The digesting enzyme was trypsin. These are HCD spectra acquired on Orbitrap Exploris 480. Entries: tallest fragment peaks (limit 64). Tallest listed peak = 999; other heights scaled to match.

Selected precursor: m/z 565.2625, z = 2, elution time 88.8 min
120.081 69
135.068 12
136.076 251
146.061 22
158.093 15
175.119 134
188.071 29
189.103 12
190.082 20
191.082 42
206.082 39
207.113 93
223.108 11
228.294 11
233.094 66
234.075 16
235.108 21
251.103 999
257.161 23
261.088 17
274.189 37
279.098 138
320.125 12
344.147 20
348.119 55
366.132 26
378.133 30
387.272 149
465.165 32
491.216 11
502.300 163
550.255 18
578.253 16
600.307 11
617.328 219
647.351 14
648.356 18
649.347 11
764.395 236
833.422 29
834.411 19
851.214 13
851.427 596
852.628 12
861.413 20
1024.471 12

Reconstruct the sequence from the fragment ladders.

Precursor m/z = 565.2625, charge = 2+, neutral mass = 1128.510 Da.

y series, reading in from the C-terminus, initial value water plus a proton (19.018):
y1 175.119: +156.101 = R
y2 274.189: +99.070 = V
y3 387.272: +113.083 = L/I
y4 502.300: +115.028 = D
y5 617.328: +115.028 = D
y6 764.395: +147.067 = F
y7 851.427: +87.032 = S
Gap between the last y ion and the whole peptide (MH+): 278.09 = a gap, perhaps D + Y, or F + M, or M + M(+15.99)

From a start of one proton (1.007), the b ions read from the N-terminal end:
b2 279.098: +278.091 = a gap, perhaps D + Y, or F + M, or M + M(+15.99)
b3 366.132: +87.034 = S

Combined: <278.091>SFDDLVR. These steps give only the mass of each gap. L = Leu or Ile.

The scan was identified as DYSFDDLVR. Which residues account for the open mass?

Gap 278.091 -> DY (278.090)
Its calculated mass is 1128.509 Da, and the precursor gives 1128.510.

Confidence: 99%
Peak identities:
mz,ion
120.081,imm F
136.076,imm Y
158.093,y1-17
175.119,y1
207.113,int. SF-28
235.108,int. SF
251.103,a2
257.161,y2-17
261.088,b2-18
274.189,y2
279.098,b2
344.147,int. DDL
348.119,b3-18
366.132,b3
378.133,int. FDD
387.272,y3
465.165,int. SFDD
491.216,int. FDDL
502.300,y4
617.328,y5
764.395,y6
833.422,y7-18
851.427,y7